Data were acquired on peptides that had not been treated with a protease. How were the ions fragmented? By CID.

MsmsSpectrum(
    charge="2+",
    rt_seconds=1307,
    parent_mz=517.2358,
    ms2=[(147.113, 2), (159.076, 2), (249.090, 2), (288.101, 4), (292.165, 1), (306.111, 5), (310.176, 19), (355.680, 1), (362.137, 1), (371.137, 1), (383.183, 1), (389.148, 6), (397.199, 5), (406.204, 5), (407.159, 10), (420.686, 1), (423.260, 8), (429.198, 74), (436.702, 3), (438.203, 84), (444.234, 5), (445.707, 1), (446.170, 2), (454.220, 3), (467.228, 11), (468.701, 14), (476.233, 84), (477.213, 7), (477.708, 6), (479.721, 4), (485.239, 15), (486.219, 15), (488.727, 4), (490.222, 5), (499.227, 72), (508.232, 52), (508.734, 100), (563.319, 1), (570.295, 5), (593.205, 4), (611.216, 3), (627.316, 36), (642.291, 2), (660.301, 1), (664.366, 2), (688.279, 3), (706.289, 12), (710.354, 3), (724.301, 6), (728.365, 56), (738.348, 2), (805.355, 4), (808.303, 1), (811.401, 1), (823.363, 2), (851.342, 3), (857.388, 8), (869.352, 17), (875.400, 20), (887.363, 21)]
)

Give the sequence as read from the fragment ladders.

The 2+ precursor ion, m/z 517.2358, has neutral mass 1032.457 Da.

With water plus a proton (19.018) as the starting point, the y ladder from the C-terminus reads:
y1 147.113: +128.095 = K
y2 310.176: +163.063 = Y
y3 423.260: +113.084 = L/I
y4 570.295: +147.035 = M(+15.99)
y5 627.316: +57.021 = G
From the last y ion up to MH+: 406.15 = a gap (residues unknown)

b ladder, read from the N-terminal end, beginning with a proton (1.007):
b? 407.159: +406.152 = a gap (residues unknown)
b? 611.216: +204.057 = tentatively C + T, or G + M(+15.99), order unknown
b? 724.301: +113.085 = L/I
b? 887.363: +163.062 = Y
Whole peptide (MH+, less water) minus the last b ion: 128.09 = K

Reading, N- to C-terminus: <406.152>GM[Oxidation]LYK (unresolved stretches are given as masses). Mass does not tell L from I, so L stands for either.

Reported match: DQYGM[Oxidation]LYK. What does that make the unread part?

406.152 Da is DQY, whose residues add up to 406.149.
The peptide's calculated mass is 1032.459 Da.

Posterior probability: 0.98
Fragment matches: 147.113 [y1]; 292.165 [y2-H2O]; 310.176 [y2]; 389.148 [b3-H2O]; 407.159 [b3]; 423.260 [y3]; 446.170 [b4-H2O]; 485.239 [precursor-CH4SO++]; 508.232 [precursor-H2O++]; 563.319 [y5-CH4SO]; 570.295 [y4]; 593.205 [b5-H2O]; 611.216 [b5]; 627.316 [y5]; 660.301 [b6-CH4SO]; 706.289 [b6-H2O]; 724.301 [b6]; 823.363 [b7-CH4SO]; 869.352 [b7-H2O]; 887.363 [b7]